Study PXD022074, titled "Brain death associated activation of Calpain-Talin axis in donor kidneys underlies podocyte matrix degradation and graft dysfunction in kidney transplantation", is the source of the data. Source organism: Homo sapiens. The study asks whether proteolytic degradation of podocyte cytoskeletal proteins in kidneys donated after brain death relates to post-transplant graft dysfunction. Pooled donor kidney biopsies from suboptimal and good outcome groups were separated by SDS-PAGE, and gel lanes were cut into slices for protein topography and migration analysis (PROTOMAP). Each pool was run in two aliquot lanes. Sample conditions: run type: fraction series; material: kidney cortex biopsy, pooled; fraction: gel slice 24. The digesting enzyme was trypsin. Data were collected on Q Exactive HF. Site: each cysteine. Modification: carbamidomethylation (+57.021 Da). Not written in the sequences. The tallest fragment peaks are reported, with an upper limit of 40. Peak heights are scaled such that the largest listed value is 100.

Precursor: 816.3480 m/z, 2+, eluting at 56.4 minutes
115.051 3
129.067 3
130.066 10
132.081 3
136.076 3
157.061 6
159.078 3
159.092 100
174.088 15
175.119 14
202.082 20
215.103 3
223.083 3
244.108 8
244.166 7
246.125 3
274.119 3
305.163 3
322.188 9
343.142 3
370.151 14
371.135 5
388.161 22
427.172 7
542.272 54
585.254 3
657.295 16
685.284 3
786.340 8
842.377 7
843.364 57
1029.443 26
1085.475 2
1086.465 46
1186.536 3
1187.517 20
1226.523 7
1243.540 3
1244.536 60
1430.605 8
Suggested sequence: NSWGTGWGEN(+0.98)GYFR
P(correct): 99%
Modifications: deamidation on N10
Molecular formula: C74H94N20O23
Calculated mass: 1630.6801 Da
Precursor mass error: +0.8 ppm
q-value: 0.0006
Source protein: Dipeptidyl peptidase 1 (CTSC, P53634)
Location: 427-440
Species: Homo sapiens
Observed mass: 1630.681 Da
Stretches of unproven order: N1-S2, G11-Y12
Annotated peaks: 175.119 y1, 322.188 y2, 542.272 y4, 657.295 y5, 786.340 y6, 843.364 y7, 1029.443 y8, 1086.465 y9, 1187.517 y10, 1244.536 y11, 1430.605 y12, 202.082 b2, 388.161 b3, 305.163 y2-NH3, 585.254 y10-H2O^2, 1226.523 y11-H2O, 370.151 b3-H2O, 371.135 b3-NH3, 427.172 b4-H2O, 174.088 a2, 159.078 internal GT, 244.108 internal WG, 246.125 internal SW-CO, 274.119 internal SW, 136.076 Y immonium, 159.092 W immonium